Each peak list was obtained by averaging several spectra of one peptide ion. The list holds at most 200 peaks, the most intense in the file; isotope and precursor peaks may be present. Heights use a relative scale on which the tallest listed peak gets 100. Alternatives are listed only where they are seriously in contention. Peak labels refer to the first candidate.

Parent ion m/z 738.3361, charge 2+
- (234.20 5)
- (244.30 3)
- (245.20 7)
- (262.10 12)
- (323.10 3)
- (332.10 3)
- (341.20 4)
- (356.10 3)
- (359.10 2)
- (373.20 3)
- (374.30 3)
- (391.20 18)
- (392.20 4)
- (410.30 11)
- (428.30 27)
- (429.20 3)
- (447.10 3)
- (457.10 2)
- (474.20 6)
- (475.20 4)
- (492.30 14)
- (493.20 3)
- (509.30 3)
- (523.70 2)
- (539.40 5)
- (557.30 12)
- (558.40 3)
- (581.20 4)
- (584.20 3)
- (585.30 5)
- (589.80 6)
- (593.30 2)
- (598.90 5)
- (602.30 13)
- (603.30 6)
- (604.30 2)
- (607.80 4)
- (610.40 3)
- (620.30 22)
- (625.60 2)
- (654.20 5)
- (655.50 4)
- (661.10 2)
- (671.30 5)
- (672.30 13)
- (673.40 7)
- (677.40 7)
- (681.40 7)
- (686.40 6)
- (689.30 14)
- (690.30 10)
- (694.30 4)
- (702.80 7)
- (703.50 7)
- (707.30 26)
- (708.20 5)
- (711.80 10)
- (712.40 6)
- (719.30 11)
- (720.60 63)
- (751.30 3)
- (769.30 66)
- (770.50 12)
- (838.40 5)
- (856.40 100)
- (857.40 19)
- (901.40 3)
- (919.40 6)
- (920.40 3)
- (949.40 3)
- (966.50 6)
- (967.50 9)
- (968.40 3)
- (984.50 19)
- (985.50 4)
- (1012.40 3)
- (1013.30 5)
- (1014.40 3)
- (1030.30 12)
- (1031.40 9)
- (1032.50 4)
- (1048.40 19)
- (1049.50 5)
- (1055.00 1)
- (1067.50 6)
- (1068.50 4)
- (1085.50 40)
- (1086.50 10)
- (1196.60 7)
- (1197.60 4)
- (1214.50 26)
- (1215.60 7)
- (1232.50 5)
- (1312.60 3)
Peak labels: y4 = 428.30, y5 = 557.30, y6 = 672.30, y7 = 769.30, y8 = 856.40, y9 = 984.50, y10 = 1085.50, y11(2+) = 607.80, b2 = 262.10, b3 = 391.20, b4 = 492.30, b5 = 620.30, b6 = 707.30, b8 = 919.40, b9 = 1048.40, b11 = 1232.50, y4-18 = 410.30, y7-18 = 751.30, y8-18 = 838.40, y9-18 = 966.50, y9-17 = 967.50, y10-18 = 1067.50, y11-18 = 1196.60, b2-17 = 245.20, b3-18 = 373.20, b4-18 = 474.20, b5-18 = 602.30, b6-18 = 689.30, b8-18 = 901.40, b12-17 = 1312.60, a2 = 234.20, y11 or b11-18 = 1214.50, b3 iso1 = 392.20, y4 iso1 = 429.20, b4 iso1 = 493.20, y5 iso1 = 558.40, y6 iso1 = 673.40, b6 iso1 = 708.20, y8 iso1 = 857.40, b8 iso1 = 920.40, y9-17 iso1 = 968.40, y9 iso1 = 985.50, b9 iso1 = 1049.50, y10 iso1 = 1086.50
Top hit: NFETQSPDEPSPK
How sure: 99%
Formula: C63H94N16O25 | Bond coverage: 9 of 12 | Protein: Cytochrome b-c1 complex subunit 6 (qcr6, O42932) | Residues: 39-51 | Order not fixed by the main ion series: N1-F2, P10-S11, P12-K13

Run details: Origin (species): Schizosaccharomyces pombe. Ion dissociation was performed by CID. The fragment scans are low resolution (about ±0.5 m/z).